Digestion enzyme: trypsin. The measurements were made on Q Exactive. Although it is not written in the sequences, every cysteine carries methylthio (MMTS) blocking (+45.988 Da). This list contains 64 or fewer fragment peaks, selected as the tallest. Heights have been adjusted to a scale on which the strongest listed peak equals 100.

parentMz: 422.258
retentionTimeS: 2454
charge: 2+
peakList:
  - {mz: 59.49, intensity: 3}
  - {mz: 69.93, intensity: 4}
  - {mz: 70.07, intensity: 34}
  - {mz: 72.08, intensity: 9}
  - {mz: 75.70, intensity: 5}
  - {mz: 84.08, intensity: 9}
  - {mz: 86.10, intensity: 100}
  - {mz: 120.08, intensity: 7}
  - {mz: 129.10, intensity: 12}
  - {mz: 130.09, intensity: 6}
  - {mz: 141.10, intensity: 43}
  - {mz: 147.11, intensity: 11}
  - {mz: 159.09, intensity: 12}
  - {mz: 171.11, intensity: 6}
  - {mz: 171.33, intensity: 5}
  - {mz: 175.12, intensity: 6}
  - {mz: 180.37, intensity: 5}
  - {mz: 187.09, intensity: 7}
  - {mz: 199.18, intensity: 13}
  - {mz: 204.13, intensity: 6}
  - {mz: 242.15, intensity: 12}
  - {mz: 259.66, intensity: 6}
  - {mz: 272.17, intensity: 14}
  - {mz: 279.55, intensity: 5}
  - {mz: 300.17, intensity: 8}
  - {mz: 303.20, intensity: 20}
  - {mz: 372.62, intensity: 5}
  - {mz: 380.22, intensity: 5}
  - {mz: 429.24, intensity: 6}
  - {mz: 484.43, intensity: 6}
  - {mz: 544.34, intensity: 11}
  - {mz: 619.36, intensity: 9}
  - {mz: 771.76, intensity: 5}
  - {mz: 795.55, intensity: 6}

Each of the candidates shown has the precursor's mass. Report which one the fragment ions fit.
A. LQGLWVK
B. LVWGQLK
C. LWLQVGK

C, that is, LWLQVGK.

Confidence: fairly confident, 90%
Peaks accounted for: 147.11: y1 | 204.13: y2 | 303.20: y3 | 544.34: y5 | 300.17: b2 | 129.10: y1-H2O | 130.09: y1-NH3 | 272.17: a2 | 242.15: internal LQ | 72.08: immonium V | 84.08: immonium K-NH3 | 86.10: immonium L/I | 159.09: immonium W